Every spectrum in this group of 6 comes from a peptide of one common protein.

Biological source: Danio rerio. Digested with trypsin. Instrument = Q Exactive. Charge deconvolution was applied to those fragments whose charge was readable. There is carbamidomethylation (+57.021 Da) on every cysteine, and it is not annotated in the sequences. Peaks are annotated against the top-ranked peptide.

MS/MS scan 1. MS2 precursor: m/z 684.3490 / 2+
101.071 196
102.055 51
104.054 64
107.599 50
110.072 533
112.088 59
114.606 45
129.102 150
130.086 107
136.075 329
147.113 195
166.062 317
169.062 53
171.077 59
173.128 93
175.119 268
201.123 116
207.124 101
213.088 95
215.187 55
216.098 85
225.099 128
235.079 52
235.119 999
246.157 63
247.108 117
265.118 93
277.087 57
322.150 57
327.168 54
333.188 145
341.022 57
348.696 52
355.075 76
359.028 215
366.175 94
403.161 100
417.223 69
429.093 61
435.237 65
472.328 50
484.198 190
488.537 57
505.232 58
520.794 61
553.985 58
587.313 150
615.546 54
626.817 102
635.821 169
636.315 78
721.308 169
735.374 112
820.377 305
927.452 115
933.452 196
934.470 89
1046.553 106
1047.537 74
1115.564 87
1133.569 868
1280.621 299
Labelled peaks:
y1+ +R	175.12
y2+ +A	246.16
y3+ +S	333.19
y5+ +GD	505.23
y7+ +SE	721.31
y8+ +V	820.38
y9+ +I	933.45
y10+ +L	1046.55
y11+ +S	1133.57
y12++ +H	635.82
b2+ +PH	235.12
b3+ +S	322.15
b4+ +L	435.24
y11-H2O+	1115.56
y12-H2O++	626.82
b4-H2O+	417.22
a2+	207.12
int. SL-CO	173.13
int. SL	201.12
int. HS	225.10
Imm-E	102.06
Imm-H	110.07
Possible peptides: {"PHSLIVSEGDSAR": 0.99}

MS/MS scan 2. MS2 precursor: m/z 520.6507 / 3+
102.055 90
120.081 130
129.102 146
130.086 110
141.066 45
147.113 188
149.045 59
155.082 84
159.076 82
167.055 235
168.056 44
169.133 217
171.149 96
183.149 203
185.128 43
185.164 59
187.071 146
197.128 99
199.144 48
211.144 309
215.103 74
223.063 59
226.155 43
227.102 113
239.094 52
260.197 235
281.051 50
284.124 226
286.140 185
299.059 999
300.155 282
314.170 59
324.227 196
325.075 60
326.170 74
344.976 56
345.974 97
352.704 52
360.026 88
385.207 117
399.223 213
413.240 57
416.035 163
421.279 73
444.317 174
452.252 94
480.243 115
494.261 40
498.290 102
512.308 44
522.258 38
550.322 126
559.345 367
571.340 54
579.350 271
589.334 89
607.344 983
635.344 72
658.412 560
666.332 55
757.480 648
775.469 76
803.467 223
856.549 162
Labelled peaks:
y1+ +K	147.11
y2+ +L	260.20
y4+ +AL	444.32
y5+ +D	559.35
y6+ +V	658.41
y7+ +V	757.48
y8+ +V	856.55
b2+ +PL	211.14
b3+ +L	324.23
b4+ +P	421.28
b5+ +E	550.32
b6+ +G	607.34
b8+ +PV	803.47
y1-H2O+	129.10
y1-NH3+	130.09
b6-H2O+	589.33
a2+	183.15
a6+	579.35
a8+	775.47
int. GP	155.08
int. EG-CO	159.08
int. PV-CO	169.13
int. VV-CO	171.15
int. AL	185.13
int. EG	187.07
int. PV	197.13
int. VV	199.14
int. VD	215.10
int. PE	227.10
int. PEG	284.12
int. VDA	286.14
int. DAL	300.16
int. VVD	314.17
int. VVDA	385.21
int. VDAL	399.22
int. VVVD	413.24
int. PEGPV	480.24
Imm-E	102.06
Possible peptides: {"PLLPEGPVVVDALLK": 0.99}

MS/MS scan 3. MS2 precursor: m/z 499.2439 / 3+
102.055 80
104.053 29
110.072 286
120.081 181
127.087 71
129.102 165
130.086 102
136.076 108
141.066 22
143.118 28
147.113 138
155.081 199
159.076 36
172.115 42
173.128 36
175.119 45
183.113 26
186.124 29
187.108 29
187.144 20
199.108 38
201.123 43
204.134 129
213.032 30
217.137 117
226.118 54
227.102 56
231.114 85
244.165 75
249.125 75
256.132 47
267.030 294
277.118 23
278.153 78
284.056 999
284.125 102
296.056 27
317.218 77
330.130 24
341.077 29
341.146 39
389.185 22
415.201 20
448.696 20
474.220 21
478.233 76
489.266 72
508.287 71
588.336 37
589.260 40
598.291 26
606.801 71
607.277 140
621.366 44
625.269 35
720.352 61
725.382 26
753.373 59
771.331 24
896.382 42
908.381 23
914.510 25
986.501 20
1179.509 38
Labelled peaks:
y1+ +K	147.11
y2+ +G	204.13
y3+ +I	317.22
y5+ +GD	489.27
y6+ +V	588.34
y7+ +H	725.38
y9+ +NF	986.50
y11++ +PE	606.80
b2+ +PG	155.08
b3+ +E	284.13
b7+	771.33
b8+ +H	908.38
b11+ +VGD	1179.51
y1-H2O+	129.10
y1-NH3+	130.09
y2-H2O+	186.12
y2-NH3+	187.11
y11-NH3++	598.29
a2+	127.09
a3+	256.13
int. PEN	341.15
int. PENFH	625.27
Imm-E	102.06
Imm-H	110.07
Imm-F	120.08
Possible peptides: {"PGEPENFHVGDIGK": 0.99}

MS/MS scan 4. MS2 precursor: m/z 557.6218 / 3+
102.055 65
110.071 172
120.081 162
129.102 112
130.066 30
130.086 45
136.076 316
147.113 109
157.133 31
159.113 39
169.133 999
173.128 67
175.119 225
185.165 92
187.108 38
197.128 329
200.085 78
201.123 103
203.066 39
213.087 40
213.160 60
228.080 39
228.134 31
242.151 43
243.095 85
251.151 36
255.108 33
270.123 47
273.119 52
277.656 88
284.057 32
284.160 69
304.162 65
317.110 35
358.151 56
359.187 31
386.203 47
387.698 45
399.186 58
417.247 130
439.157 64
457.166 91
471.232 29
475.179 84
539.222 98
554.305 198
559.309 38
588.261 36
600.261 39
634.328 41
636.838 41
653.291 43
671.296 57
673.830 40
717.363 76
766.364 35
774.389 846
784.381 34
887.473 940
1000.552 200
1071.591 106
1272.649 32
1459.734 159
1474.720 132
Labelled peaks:
y1+ +R	175.12
y2+ +E	304.16
y3+ +L	417.25
y4+ +H	554.31
y4++	277.66
y5+ +Y	717.36
y5++	359.19
y6+ +G	774.39
y6++	387.70
y7+ +L	887.47
y8+ +I	1000.55
y9+ +A	1071.59
y12++ +GGS	636.84
y14+ +SD	1474.72
b2+ +PV	197.13
b3+ +S	284.16
b4+ +D	399.19
b7+ +GGS	600.26
b8+ +A	671.30
b9+ +I	784.38
b8-H2O+	653.29
b9-H2O+	766.36
a2+	169.13
int. VS-CO	159.11
int. VS	187.11
int. SD	203.07
int. HL	251.15
int. GGSA	273.12
int. SDGG	317.11
int. GYH	358.15
int. LGYH	471.23
Imm-E	102.06
Imm-H	110.07
Imm-Y	136.08
Possible peptides: {"PVSDGGSAILGYHLER": 0.99}

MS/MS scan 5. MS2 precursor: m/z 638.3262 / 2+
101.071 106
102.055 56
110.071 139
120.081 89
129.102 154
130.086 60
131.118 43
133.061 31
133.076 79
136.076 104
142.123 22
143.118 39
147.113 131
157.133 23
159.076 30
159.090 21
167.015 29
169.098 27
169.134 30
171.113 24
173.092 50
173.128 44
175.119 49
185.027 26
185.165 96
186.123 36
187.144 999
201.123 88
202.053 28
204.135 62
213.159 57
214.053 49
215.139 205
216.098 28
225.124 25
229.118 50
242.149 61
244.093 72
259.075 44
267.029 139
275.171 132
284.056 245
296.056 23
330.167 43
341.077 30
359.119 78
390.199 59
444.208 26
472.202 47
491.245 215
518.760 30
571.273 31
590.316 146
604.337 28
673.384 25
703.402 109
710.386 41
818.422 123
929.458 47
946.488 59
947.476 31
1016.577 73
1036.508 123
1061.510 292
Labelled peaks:
y1+ +K	147.11
y2+ +G	204.14
y3+ +A	275.17
y4+ +D	390.20
y5+ +T	491.25
y6+ +V	590.32
y7+ +L	703.40
y8+ +D	818.42
y9+ +Q	946.49
y10+ +D	1061.51
b2+ +TL	215.14
b3+ +D	330.17
y1-H2O+	129.10
y1-NH3+	130.09
y2-H2O+	186.12
y9-NH3+	929.46
a2+	187.14
int. VT-CO	173.13
int. LV-CO	185.17
int. VT	201.12
int. LV	213.16
int. DQ-CO	216.10
int. LD	229.12
int. DQ	244.09
int. DQD	359.12
int. LDQD	472.20
Imm-Q	101.07
Possible peptides: {"TLDQDLVTDAGK": 0.99}

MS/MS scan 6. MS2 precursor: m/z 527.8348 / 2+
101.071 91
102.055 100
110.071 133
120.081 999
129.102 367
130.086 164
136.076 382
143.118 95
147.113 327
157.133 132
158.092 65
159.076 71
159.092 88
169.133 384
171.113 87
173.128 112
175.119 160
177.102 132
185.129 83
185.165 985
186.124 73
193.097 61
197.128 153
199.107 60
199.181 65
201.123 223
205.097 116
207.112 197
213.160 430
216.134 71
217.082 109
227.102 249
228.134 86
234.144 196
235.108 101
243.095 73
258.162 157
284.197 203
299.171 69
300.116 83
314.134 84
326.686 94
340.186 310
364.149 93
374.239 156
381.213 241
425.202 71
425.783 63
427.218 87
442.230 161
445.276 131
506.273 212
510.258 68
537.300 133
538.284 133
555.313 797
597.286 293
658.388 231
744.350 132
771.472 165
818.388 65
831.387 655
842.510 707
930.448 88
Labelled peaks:
y1+ +K	147.11
y4+ +GLG	374.24
y5+ +A	445.28
y7+ +NV	658.39
y8+ +I	771.47
y9+ +A	842.51
b2+ +VI	213.16
b3+ +A	284.20
y1-H2O+	129.10
y1-NH3+	130.09
y2-H2O+	186.12
a2+	185.17
int. VAG	228.13
int. AIN	299.17
Possible peptides: {"VIAINVAGLGK": 0.99}

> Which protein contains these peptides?
Titin isoform X1 (ttn.2, A0AC58GHF7).